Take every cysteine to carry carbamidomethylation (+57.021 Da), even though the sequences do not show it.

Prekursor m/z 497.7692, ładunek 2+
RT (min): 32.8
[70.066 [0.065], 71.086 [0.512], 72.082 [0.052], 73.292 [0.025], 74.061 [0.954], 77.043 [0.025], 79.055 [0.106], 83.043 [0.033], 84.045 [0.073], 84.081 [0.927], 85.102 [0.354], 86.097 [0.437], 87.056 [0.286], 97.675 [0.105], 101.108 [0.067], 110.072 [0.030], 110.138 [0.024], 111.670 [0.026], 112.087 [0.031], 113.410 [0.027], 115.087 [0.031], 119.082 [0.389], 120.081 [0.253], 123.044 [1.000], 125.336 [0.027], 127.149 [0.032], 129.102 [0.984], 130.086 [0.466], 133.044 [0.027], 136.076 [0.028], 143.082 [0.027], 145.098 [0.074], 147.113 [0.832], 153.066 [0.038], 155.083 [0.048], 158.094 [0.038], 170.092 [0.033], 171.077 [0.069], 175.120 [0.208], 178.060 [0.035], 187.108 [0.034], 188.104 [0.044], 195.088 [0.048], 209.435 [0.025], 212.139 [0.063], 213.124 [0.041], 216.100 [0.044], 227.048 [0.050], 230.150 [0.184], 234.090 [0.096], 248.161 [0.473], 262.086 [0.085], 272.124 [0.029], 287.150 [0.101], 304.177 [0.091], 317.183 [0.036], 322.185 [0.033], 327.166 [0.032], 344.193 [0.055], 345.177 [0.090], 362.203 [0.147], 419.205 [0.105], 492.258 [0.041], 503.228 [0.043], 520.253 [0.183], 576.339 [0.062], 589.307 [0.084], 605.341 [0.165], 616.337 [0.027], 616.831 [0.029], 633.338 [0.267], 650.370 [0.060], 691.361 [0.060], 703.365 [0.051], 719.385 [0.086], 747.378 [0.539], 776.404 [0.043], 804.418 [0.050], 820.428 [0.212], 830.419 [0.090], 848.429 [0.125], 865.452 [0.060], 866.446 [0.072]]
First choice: FRDTINTK - secure
Modifications: none | Formula: C43H71N13O14 | Calculated mass: 993.5243 Da | Mass error: -0.5 ppm | From protein: Large ribosomal subunit protein uL3m (LtaPh_2900300, A0A640KS05) | Residues: 332-339 | Species: Leishmania tarentolae
Marked peaks: 74.061 (imm(T)); 84.081 (imm(K-NH3)); 86.097 (imm(L/I)); 87.056 (imm(N)); 101.108 (imm(K)); 112.087 (imm(R-NH3)); 120.081 (imm(F)); 129.102 (y1-H2O); 130.086 (y1-NH3); 147.113 (y1); 230.150 (y2-H2O); 248.161 (y2); 287.150 (b2-NH3); 304.177 (b2); 344.193 (y3-H2O); 345.177 (y3-NH3); 362.203 (y3); 419.205 (b3); 492.258 (a4); 503.228 (b4-NH3); 520.253 (b4); 576.339 (y5); 605.341 (a5); 633.338 (b5); 691.361 (y6); 719.385 (a6); 747.378 (b6); 820.428 (a7); 830.419 (b7-H2O); 848.429 (b7)

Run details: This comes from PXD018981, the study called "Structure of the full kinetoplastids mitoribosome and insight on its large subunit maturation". The study covers Leishmania tarentolae and Trypanosoma cruzi cruzi. The digest was prepared with trypsin. Spectra from Q Exactive, fragmentation method HCD.